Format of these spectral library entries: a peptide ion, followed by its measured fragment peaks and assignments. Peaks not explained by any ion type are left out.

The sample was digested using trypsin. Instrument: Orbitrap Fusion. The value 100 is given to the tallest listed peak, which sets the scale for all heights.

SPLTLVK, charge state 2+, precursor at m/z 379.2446
84.080 [23] [K-NH3 immonium] 86.096 [100] [L/I immonium] 129.102 [57] [y1-H2O] 130.086 [22] [y1-NH3] 147.112 [38] [y1]
157.097 [54] [a2] 183.149 [22] [int. PL-CO] 185.091 [22] [b2] 187.143 [4] [int. LT-CO] 197.128 [6] [int. LT-H2O]
211.143 [11] [int. PL] 215.139 [16] [int. LT] 228.170 [5] [y2-H2O] 246.181 [27] [y2] 280.165 [7] [b3-H2O]
294.181 [6] [int. PLT-H2O] 298.176 [5] [b3] 312.191 [9] [int. PLT] 326.723 [9] [y6-H2O^2] 335.728 [93] [y6^2]
359.264 [12] [y3] 381.212 [5] [b4-H2O] 425.275 [10] [int. PLTL] 427.289 [4] [int. LTLV] 460.312 [44] [y4]
555.386 [6] [y5-H2O] 573.397 [49] [y5] 670.449 [11] [y6]
Certainty: 99%

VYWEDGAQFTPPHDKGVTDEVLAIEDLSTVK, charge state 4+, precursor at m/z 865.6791
157.133 [12] [int. LA-CO] 159.092 [32] [W immonium] 185.128 [8] [int. LA] 235.144 [83] [a2] 263.139 [29] [b2]
316.129 [10] [int. WE] 347.230 [7] [y3] 431.156 [7] [int. WED] 434.263 [18] [y4] 449.219 [10] [b3]
452.754 [14] [y8^2] 547.346 [17] [y5] 578.261 [9] [b4] 662.374 [34] [y6] 773.402 [7] [y7-H2O]
791.415 [88] [y7] 821.350 [7] [b7] 904.499 [85] [y8] 949.413 [11] [b8] 975.535 [100] [y9]
1006.465 [9] [b18-NH3^2] 1066.525 [24] [y29^3] 1088.619 [53] [y10] 1096.470 [7] [b9] 1132.096 [40] [y21^2]
1137.011 [9] [b20^2] 1177.551 [11] [b21-H2O^2] 1182.619 [15] [y22^2] 1186.547 [15] [b21^2] 1197.534 [12] [b10]
1256.143 [7] [y23^2] 1278.602 [9] [b23^2] 1532.807 [6] [y14]
Certainty: 99%